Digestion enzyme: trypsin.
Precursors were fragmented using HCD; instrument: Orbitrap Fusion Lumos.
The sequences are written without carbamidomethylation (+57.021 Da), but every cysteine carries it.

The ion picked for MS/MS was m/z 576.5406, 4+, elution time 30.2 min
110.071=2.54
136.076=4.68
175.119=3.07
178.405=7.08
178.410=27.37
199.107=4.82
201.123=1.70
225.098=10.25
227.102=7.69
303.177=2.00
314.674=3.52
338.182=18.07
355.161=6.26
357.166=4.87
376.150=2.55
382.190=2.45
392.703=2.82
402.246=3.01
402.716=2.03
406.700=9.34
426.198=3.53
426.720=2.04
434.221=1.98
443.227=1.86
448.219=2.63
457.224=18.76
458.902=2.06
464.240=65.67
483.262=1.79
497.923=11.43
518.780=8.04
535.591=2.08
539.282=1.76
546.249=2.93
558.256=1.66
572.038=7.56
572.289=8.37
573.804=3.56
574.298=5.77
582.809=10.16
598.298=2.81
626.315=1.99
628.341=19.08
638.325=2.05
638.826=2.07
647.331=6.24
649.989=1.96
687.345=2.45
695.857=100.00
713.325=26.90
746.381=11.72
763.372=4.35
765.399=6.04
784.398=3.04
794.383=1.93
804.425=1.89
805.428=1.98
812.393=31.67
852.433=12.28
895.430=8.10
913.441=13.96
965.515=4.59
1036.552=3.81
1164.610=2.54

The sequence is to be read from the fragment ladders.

The neutral mass of the precursor (m/z 576.5406, 4+) is 2302.133 Da.

Beginning at water plus a proton (19.018), read the y ions from the C-terminus:
y1 175.119: +156.101 = R
y2 303.177: +128.058 = Q
y3 402.246: +99.069 = V
y5 628.341: +226.095 = maybe E + P; order not shown
y6 765.399: +137.058 = H
y7 852.433: +87.034 = S
y8 965.515: +113.082 = L/I
y9 1036.552: +71.037 = A
y10 1164.610: +128.058 = Q
Final y -> MH+: 1138.53 = an unresolved gap

Take a proton (1.007) as the start and read the b series from the N-terminus:
b2 225.098: +224.091 = maybe H + S; order not shown
b3 338.182: +113.084 = L/I
b5 598.298: +260.116 = maybe L/I + M(+15.99), or P + Y; order not shown
b6 713.325: +115.027 = D
b7 812.393: +99.068 = V
b8 913.441: +101.048 = T

Joining the ladders at b 913.441 and y 1164.610: 226.10 = maybe E + P; order not shown

Reading, N- to C-terminus: <224.091>L<260.116>DVT<226.10>QALSH<226.095>VQR (unresolved stretches are given as masses). Mass does not tell L from I, so L stands for either.

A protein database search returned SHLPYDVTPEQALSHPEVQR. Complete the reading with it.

The gap of 224.091 is SH, calculated 224.091.
The gap of 260.116 is PY, calculated 260.116.
The gap of 226.10 is PE, calculated 226.095.
The gap of 226.095 is PE, calculated 226.095.
The peptide's calculated mass is 2302.134 Da.

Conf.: almost certain, 99%
Peaks accounted for: 695.857 -> y12²⁺, 464.240 -> y12³⁺, 812.393 -> b7, 713.325 -> b6, 628.341 -> y5, 457.224 -> b8²⁺, 338.182 -> b3, 913.441 -> b8, 852.433 -> y7, 746.381 -> y13²⁺, 497.923 -> y13³⁺, 225.098 -> b2, 582.809 -> y10²⁺, 406.700 -> b7²⁺, 572.289 -> parent-NH3⁴⁺, 895.430 -> b8-H2O, 518.780 -> y9²⁺, 227.102 -> internal PE, 572.038 -> parent-H2O⁴⁺, 355.161 -> internal PEQ, 647.331 -> y11²⁺, 765.399 -> y6, 574.298 -> y10-NH3²⁺, 357.166 -> b6²⁺, 199.107 -> internal TP, 136.076 -> immonium Y, 965.515 -> y8, 1036.552 -> y9, 573.804 -> y10-H2O²⁺, 426.198 -> internal PEQA, 314.674 -> y5²⁺, 175.119 -> y1, 784.398 -> a7, 402.246 -> y3, 598.298 -> b5, 448.219 -> b8-H2O²⁺, 376.150 -> internal PYD, 110.071 -> immonium H, 1164.610 -> y10, 687.345 -> y12-NH3²⁺, 638.826 -> y11-H2O²⁺ M+1, 638.325 -> y11-H2O²⁺, 426.720 -> y7²⁺, 303.177 -> y2, 626.315 -> internal PEQALS, 794.383 -> b7-H2O, 483.262 -> y8²⁺, 539.282 -> internal PEQAL, 201.123 -> internal VT